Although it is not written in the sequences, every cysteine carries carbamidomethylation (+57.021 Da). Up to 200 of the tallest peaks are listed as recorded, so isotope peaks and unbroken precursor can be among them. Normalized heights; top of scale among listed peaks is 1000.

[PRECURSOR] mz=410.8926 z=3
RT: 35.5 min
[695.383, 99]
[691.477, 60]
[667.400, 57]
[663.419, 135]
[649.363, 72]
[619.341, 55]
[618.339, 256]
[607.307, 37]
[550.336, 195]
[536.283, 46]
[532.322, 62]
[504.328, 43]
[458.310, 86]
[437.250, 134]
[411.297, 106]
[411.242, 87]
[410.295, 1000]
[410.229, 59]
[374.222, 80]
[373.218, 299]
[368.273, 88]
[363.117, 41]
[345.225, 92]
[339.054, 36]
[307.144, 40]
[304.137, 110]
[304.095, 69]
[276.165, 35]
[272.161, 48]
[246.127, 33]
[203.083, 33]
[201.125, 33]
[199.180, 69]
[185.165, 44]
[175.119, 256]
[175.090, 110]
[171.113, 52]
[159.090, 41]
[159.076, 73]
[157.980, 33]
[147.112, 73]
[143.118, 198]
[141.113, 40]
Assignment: YRIVYYPTR 99%
Modifications: none | Calculated monoisotopic mass: 1229.6557 Da | Precursor mass error: +0.2 ppm | Explained intensity: 20% | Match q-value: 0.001 | Source protein: Collagen alpha-1(XIV) chain (COL14A1, E1BA17) | Residues: 391-399 | Organism: Bos taurus | Observed mass: 1229.656 Da | Residues the ladder does not order: Y1-V4
Peak annotations: 175.119 y1, 276.165 y2, 373.218 y3, 374.222 y3 M+1, 504.328 a4, 532.322 b4, 536.283 y4, 695.383 b5

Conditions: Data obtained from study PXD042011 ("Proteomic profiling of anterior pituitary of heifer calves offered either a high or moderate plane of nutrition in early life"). The sample originates from Bos taurus. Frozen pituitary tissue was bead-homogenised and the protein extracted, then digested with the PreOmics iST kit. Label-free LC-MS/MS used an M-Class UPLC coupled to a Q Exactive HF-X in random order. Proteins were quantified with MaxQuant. Experimental condition: material: anterior pituitary; time: 21 weeks of age. Protein cleavage by trypsin. Fragmented using HCD.